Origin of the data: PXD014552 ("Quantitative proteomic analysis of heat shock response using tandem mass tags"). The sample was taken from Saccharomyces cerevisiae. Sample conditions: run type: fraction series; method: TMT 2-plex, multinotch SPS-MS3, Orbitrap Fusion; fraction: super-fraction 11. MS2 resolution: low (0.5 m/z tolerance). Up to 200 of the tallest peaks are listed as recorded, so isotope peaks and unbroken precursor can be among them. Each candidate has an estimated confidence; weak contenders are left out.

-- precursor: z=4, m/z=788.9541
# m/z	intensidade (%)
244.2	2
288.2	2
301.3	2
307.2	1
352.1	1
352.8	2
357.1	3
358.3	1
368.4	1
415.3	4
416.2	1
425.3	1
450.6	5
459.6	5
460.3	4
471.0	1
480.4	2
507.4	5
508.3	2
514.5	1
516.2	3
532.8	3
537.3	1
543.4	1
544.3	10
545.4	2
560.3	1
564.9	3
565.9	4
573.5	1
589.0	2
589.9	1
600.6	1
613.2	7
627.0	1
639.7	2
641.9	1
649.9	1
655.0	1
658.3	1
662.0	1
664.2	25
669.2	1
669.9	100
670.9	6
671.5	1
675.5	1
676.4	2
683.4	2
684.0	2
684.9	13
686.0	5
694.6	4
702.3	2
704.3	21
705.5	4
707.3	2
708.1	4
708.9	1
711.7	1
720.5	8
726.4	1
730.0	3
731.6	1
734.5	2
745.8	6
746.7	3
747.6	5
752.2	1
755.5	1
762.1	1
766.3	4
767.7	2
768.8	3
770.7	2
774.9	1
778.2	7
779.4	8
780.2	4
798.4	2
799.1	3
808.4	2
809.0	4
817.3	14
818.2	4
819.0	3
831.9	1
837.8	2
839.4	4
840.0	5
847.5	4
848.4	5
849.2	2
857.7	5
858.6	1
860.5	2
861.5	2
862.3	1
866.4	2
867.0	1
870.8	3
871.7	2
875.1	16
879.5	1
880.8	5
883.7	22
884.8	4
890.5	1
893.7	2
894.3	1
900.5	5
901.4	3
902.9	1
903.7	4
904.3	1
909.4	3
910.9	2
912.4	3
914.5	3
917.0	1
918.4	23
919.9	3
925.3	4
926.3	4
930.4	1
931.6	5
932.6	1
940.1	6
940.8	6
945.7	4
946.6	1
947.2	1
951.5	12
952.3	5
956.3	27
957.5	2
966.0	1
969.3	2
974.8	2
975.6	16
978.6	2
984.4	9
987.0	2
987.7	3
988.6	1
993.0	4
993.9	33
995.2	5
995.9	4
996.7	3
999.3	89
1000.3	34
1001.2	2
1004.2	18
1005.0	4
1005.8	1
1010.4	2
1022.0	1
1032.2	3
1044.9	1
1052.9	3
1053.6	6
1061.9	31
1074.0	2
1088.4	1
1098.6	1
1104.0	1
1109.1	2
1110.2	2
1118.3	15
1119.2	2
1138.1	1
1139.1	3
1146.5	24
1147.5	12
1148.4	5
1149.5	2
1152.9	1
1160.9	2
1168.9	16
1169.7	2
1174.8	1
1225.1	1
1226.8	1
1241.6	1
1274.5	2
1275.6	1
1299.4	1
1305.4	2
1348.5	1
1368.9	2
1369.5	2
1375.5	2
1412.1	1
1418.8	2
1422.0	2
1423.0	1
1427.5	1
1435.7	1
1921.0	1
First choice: [TMT6plex]-AGGEC[Carbamidomethyl]ITLDQLAVRAPK[TMT6plex]GQNTLILR
Probability: 0.99
Molecular formula: C131[13C]8H240N38[15N]2O40S
Calculated mass: 3151.7905 Da
Precursor error: -1.0 ppm
Matched intensity: 43%
Observed mass: 3151.787 Da
Annotation:
m/z 301.3: b1
m/z 415.3: b3
m/z 416.2: b3 isotope
m/z 544.3: b4
m/z 545.4: b4 isotope
m/z 669.9: y16+++
m/z 684.9: y10++
m/z 704.3: b5
m/z 705.5: b5 isotope
m/z 730.0: b12++
m/z 798.4: y12++
m/z 817.3: b6
m/z 818.2: b6 isotope
m/z 883.7: y14++
m/z 900.5: b7-H2O
m/z 901.4: b7-H2O isotope
m/z 914.5: y8
m/z 918.4: b7
m/z 940.1: y15++
m/z 951.5: y24+++
m/z 956.3: b23+++
m/z 993.9: b24+++
m/z 1004.2: y16++
m/z 1061.9: y17++
m/z 1118.3: y18++
m/z 1146.5: b9
m/z 1147.5: b9 isotope
m/z 1168.9: y19++
m/z 1305.4: y21++